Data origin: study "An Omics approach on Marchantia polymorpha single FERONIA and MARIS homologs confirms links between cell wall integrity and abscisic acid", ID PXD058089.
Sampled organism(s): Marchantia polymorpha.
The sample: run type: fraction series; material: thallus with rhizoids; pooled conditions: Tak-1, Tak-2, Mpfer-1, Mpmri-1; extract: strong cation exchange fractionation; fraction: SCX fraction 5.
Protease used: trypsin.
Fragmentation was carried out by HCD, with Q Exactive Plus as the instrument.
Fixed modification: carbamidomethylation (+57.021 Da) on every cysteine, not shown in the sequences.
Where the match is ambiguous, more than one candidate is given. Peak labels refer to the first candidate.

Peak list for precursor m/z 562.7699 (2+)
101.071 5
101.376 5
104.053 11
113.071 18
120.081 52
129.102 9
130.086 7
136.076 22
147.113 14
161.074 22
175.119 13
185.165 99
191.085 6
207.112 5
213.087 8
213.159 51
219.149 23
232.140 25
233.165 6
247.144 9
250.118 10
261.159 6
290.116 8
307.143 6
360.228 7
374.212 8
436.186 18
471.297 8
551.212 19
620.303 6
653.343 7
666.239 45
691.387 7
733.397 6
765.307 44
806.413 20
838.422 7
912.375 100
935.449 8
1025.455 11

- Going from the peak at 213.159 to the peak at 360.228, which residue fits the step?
  Here the gap is 147.069, a match for phenylalanine (F) with its residue mass of 147.068.

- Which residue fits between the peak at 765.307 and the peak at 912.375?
  Gap: 147.068 | Match: phenylalanine (F) | Residue mass: 147.068

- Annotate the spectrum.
  y1 147.113; y3 436.186; y4 551.212; y5 666.239; y6 765.307; y7 912.375; y8 1025.455; b2 213.159; b3 360.228; y1-H2O 129.102; y1-NH3 130.086; a2 185.165; FV-CO internal 219.149; LF-CO internal 233.165; FV internal 247.144; LF internal 261.159; immonium F 120.081

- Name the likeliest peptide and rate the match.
  VLFVDDCEK
Estimated confidence: very high

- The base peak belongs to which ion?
  m/z 912.375 represents y7, namely the last 7 residues (FVDDCEK), charge 1+.